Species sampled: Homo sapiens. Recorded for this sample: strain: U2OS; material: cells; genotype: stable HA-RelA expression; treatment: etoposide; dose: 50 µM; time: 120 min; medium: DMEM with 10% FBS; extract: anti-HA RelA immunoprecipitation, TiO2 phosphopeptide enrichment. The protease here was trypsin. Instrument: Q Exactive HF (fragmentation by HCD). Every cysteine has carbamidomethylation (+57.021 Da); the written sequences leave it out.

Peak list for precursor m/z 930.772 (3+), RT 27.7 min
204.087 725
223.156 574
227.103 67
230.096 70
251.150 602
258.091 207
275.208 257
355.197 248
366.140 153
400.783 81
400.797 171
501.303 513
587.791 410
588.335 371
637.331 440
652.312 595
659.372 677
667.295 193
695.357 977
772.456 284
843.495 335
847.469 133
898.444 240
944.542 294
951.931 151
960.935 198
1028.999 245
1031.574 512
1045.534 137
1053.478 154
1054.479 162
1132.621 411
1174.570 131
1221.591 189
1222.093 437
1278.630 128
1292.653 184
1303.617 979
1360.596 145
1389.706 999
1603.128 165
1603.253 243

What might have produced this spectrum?
HIKEEPLS(ph)EEEPCTSTAIASPEKK [99%]

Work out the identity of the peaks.
a2: 223.156
EP internal: 227.103
PC-CO internal: 230.096
b2: 251.150
PC internal: 258.091
y2: 275.208
PEK internal: 355.197
y4: 501.303
b10-H3PO4 2+: 587.791
y5: 588.335
b5: 637.331
b11-H3PO4 2+: 652.312
y6: 659.372
y13 2+: 695.357
y7: 772.456
y8: 843.495
b7: 847.469
y9: 944.542
b17-H3PO4 2+: 960.935
y10: 1031.574
b9-H3PO4: 1045.534
y11: 1132.621
b10-H3PO4: 1174.570
y22-H3PO4 2+: 1221.591
y22-H3PO4 2+ isotope: 1222.093
y12: 1292.653
b11-H3PO4: 1303.617
y13: 1389.706

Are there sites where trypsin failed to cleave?
2 missed: after K3 and K23.

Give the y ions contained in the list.
y2, y4, y5, y6, y7, y8, y9, y10, y11, y12 and y13.